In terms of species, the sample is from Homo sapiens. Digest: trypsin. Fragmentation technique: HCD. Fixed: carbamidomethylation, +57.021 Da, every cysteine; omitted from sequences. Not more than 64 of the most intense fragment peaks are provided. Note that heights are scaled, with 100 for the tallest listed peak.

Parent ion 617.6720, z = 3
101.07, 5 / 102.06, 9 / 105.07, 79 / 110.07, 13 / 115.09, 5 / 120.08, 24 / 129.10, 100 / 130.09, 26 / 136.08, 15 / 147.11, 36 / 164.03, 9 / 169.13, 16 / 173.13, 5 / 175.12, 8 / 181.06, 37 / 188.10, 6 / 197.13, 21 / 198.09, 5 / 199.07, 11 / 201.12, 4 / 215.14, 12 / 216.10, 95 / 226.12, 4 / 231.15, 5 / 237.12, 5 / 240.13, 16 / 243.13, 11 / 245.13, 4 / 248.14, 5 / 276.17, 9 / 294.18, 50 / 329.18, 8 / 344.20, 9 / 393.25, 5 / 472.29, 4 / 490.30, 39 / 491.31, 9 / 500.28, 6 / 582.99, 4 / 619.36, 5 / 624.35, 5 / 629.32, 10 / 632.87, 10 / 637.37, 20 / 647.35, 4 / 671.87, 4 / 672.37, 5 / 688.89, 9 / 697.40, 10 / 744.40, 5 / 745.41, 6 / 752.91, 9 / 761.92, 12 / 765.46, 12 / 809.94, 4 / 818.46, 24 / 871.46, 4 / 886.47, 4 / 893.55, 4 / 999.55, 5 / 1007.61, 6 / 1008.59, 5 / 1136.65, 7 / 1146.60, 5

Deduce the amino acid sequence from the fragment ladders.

Neutral mass 1849.994 Da (precursor m/z 617.6720, 3+).

y-ion series, C-terminus onward, starting at 19.018 (water plus a proton):
y1 147.11: +128.09 = K
y2 294.18: +147.07 = F
y3 393.25: +99.07 = V
y4 490.30: +97.05 = P
y5 637.37: +147.07 = F
y6 765.46: +128.09 = K
y7 893.55: +128.09 = K
y8 1007.61: +114.06 = N
y9 1136.65: +129.04 = E
Spacing between the final y ion and MH+: 714.35 = a gap (residues unknown)

From a start of one proton (1.007), the b ions read from the N-terminal end:
b2 216.10: +215.09 = a gap that could be N + T, or Q + S
b3 329.18: +113.08 = L/I

Across the two ladders, b 329.18 to the complement of y 1136.65: 386.18 = a gap (residues unknown)

Reading, N- to C-terminus: <215.09>L<386.18>ENKKFPVFK (unresolved stretches are given as masses). Read L as L or I.

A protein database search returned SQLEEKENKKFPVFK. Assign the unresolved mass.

- SQ: calculated 215.091, observed 215.09
- EEK: calculated 386.180, observed 386.18
Total: 1849.994 Da calculated, 1849.994 Da from the precursor.

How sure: 99%
Peak labels:
* 129.10 = y1-H2O
* 216.10 = b2
* 294.18 = y2
* 490.30 = y4
* 147.11 = y1
* 130.09 = y1-NH3
* 120.08 = immonium F
* 818.46 = y13++
* 197.13 = y3++
* 637.37 = y5
* 765.46 = y6
* 761.92 = y12++
* 215.14 = internal LE-CO
* 243.13 = internal LE
* 199.07 = b2-NH3
* 632.87 = y10++
* 697.40 = y11++
* 102.06 = immonium E
* 276.17 = y2-H2O
* 752.91 = y12-H2O++
* 344.20 = internal FPV
* 688.89 = y11-NH3++
* 329.18 = b3
* 1136.65 = y9
* 500.28 = internal KENK
* 188.10 = a2
* 1007.61 = y8
* 198.09 = b2-H2O
* 393.25 = y3
* 101.07 = immonium Q
* 245.13 = internal FP
* 893.55 = y7
* 809.94 = y13-NH3++
* 472.29 = y4-H2O